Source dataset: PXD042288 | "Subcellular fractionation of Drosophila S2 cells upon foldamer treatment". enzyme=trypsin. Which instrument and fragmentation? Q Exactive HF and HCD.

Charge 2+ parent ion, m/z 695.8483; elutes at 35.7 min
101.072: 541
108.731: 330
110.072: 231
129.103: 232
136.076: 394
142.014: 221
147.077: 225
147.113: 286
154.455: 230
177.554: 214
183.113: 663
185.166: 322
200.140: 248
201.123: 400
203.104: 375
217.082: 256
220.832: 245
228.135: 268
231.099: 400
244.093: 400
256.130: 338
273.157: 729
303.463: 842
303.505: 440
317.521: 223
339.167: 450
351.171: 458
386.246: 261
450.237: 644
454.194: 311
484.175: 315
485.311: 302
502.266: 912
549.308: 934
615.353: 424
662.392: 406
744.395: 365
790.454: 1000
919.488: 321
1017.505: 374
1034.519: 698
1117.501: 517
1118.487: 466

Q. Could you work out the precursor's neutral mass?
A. It comes to 1389.682 Da, via (m/z − 1.00728) × 2.

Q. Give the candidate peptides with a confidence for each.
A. EVQDEGAIVVM(ox)GK 0.99

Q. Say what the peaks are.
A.
Imm-Q 101.072
y1-H2O 129.103
y1 147.113
a2 201.123
b3-H2O 339.167
y3 351.171
y4 450.237
b4-H2O 454.194
y5-CH4SO 485.311
y5 549.308
y6 662.392
y8 790.454
y9 919.488
y10 1034.519

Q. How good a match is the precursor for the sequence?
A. Calculated m/z 695.8478 implies an error of +0.8 ppm.